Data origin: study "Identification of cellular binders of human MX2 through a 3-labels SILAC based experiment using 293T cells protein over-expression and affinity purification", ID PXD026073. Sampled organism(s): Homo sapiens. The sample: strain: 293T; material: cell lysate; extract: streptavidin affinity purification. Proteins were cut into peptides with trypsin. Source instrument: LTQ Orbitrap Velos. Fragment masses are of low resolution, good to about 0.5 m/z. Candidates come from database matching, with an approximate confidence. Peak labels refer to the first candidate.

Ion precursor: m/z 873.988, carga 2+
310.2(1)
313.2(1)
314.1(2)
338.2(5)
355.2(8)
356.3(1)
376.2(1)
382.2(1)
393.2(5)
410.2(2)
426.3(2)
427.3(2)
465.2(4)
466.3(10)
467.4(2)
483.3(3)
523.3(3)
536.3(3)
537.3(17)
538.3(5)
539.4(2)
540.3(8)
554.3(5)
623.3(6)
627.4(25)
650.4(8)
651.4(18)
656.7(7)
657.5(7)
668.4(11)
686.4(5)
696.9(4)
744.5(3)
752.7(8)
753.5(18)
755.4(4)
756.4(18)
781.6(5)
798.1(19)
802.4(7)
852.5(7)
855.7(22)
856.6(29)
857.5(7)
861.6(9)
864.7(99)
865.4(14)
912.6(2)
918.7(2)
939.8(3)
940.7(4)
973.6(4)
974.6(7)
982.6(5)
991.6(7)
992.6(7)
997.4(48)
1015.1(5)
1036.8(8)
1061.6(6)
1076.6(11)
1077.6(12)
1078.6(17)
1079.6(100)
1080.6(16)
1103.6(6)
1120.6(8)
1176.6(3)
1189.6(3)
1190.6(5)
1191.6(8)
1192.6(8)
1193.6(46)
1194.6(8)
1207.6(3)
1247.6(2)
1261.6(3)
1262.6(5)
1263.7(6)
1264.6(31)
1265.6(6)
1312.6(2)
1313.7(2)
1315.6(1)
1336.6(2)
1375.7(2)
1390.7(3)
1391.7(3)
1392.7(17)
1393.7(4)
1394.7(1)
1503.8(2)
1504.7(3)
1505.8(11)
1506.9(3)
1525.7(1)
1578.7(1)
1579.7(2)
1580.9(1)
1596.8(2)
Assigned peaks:
* 393.2 = y4
* 540.3 = y5 +F
* 627.4 = y6 +S
* 756.4 = y7 +E
* 982.6 = y9 +IL
* 1079.6 = y10 +P
* 1193.6 = y11 +N
* 1264.6 = y12 +A
* 1392.7 = y13 +Q
* 696.9 = y13^2
* 1505.8 = y14 +L
* 753.5 = y14^2
* 355.2 = b3 +QLL
* 483.3 = b4 +Q
* 554.3 = b5 +A
* 668.4 = b6 +N
* 991.6 = b9 +PIL
* 1120.6 = b10 +E
* 1207.6 = b11 +S
* 1596.8 = b15
* 523.3 = y5-17
* 852.5 = y8-17
* 1061.6 = y10-18
* 1176.6 = y11-17
* 1375.7 = y13-17
* 338.2 = b3-17
* 465.2 = b4-18
* 466.3 = b4-17
* 536.3 = b5-18
* 537.3 = b5-17
* 650.4 = b6-18
* 651.4 = b6-17
* 973.6 = b9-18
* 974.6 = b9-17
* 1103.6 = b10-17
* 1189.6 = b11-18
* 1190.6 = b11-17
* 1336.6 = b12-18
* 864.7 = precursor-18^2
* 356.3 = b3 13C
* 467.4 = b4-17 13C
* 538.3 = b5-17 13C
* 1080.6 = y10 13C
* 1194.6 = y11 13C
* 1265.6 = y12 13C
* 1506.9 = y14 13C
First choice: QLLQANPILESFGNAK(+4)
Certainty: near certain
Formula: C78H123[2H]4N21O24
Theoretical neutral mass: 1745.9614 Da
Explained intensity: 63%
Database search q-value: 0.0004
From protein: Myosin-10 (MYH10, P35580)
Protein positions: 217-232
Organism: Homo sapiens
Observed mass: 1745.961 Da
Order not shown by the fragments: Q1-L2, G13-A15